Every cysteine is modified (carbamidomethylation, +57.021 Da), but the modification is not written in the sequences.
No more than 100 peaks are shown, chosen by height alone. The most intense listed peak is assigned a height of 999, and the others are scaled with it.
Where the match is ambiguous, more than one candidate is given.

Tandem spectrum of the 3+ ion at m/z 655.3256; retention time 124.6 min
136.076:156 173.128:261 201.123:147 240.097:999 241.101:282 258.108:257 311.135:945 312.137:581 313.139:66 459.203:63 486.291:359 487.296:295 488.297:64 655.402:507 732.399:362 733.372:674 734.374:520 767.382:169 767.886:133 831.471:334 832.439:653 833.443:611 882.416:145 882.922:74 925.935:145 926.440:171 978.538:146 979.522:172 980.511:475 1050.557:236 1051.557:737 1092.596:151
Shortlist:
1. LSTEDYYNFVDDKKVK - fairly high
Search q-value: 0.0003; Protein match: Nucleoprotein/polynucleotide-associated enzyme (PP_1658, Q88MB6); Protein positions: 92-107; Organism: Pseudomonas putida; Residues the ladder does not order: T3-E4, D5-Y7, V10-K16
Labelled peaks: y7 at 831.471, a2 at 173.128, y15^2+i at 926.440, y12^2 at 767.382, imm(Y) at 136.076, y9 at 1092.596, b2 at 201.123, y8 at 978.538, y14^2 at 882.416, y15^2 at 925.935, y12^2+i at 767.886, y14^2+i at 882.922

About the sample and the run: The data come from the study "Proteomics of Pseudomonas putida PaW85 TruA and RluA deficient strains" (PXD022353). Sample: Pseudomonas putida KT2440. Experimental condition: strain: PaW85 (KT2440 isogenic); material: whole cells; genotype: wild type; medium: M9 glucose + casamino acids; time: mid-log phase. Protein digestion was performed with trypsin. Mass spectrometer: LTQ Orbitrap XL.